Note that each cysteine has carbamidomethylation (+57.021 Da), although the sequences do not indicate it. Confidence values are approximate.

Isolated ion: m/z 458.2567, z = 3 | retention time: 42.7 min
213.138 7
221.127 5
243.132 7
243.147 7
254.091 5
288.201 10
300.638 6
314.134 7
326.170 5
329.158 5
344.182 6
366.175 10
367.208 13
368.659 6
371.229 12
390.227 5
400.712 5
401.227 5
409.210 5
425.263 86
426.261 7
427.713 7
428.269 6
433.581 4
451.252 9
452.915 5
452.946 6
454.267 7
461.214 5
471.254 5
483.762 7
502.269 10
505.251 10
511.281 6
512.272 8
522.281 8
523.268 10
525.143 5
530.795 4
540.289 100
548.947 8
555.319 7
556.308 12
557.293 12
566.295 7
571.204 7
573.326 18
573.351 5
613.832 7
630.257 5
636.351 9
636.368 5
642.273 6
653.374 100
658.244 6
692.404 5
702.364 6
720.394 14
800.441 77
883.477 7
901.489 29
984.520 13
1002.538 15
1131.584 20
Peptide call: KLETTFLDHLR
Probability: 99%
Also possible: -
Molecular formula: C62H101N17O18; Calculated monoisotopic mass: 1371.7510 Da; Precursor error: -2.0 ppm; Intensity explained: 72%; Neutral mass: 1371.748 Da; Order taken from the database: K1-L2, L10-R11
Interpreted peaks:
* 540.289 = y4
* 653.374 = y5
* 425.263 = y3
* 800.441 = y6
* 901.489 = y7
* 1131.584 = y9
* 573.326 = b5
* 1002.538 = y8
* 720.394 = b6
* 984.520 = y8-H2O
* 557.293 = y9-H2O(2+)
* 371.229 = b3
* 366.175 = LDH internal
* 523.268 = y4-NH3
* 288.201 = y2
* 636.351 = y5-NH3
* 451.252 = y7(2+)
* 522.281 = y4-H2O
* 613.832 = y10-H2O(2+)
* 454.267 = b4-H2O
* 555.319 = b5-H2O
* 243.132 = LE internal
* 566.295 = y9(2+)
* 213.138 = y3(2+)
* 883.477 = y7-H2O
* 344.182 = LET internal
* 326.170 = LET-H2O internal

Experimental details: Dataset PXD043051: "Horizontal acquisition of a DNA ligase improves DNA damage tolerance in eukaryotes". This sample is of Adineta vaga origin. Experimental condition: material: whole animal soluble protein extract. The digesting enzyme was trypsin. Measured on timsTOF Pro.